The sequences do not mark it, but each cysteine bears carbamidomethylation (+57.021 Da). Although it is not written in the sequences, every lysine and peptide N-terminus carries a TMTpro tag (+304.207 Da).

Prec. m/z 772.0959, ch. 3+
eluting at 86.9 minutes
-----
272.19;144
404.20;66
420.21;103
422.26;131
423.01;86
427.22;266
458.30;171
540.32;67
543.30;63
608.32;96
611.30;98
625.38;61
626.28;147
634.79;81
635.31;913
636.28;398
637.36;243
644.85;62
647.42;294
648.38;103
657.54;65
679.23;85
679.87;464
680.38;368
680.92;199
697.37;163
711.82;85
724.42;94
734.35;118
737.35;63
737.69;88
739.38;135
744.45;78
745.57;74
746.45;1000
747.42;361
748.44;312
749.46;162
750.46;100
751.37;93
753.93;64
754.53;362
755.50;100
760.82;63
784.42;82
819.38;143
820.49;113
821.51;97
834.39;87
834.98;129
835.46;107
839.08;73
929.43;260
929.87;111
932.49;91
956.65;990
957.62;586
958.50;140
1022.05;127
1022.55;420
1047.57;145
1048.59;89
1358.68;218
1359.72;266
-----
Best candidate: VAGDVPLPDVDLALPHEPR
How sure: confident
Mods: only the fixed ones
Elemental formula: C98[13C]7H169N25[15N]2O31
Monoisotopic mass: 2313.2653 Da
Precursor mass error: +0.2 ppm
From protein: 5'-3' exonuclease (KY5_1422, A0A291Q3U6)
Location: 256-274
Organism: Streptomyces formicae
Measured neutral mass: 2313.266 Da
Explained peaks:
272.19,y2
404.20,b1
625.38,b10-H2O(2+)
635.31,y5
636.28,y5 13C
647.42,b4
648.38,b4 13C
679.87,y12(2+)
746.45,b5
747.42,b5 13C
819.38,y7
834.39,y15(2+)
932.49,y8
1022.55,b17(2+)
1047.57,y9
1048.59,y9 13C
1358.68,y12

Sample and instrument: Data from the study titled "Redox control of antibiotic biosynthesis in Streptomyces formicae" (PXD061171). organism=Streptomyces formicae. Sample details: material: whole-cell biomass; medium: SFM agar; time: 5 days growth. The proteins had been digested by trypsin. Which instrument and fragmentation? Orbitrap Eclipse and CID. Expect fragment mass errors of up to 0.5 m/z.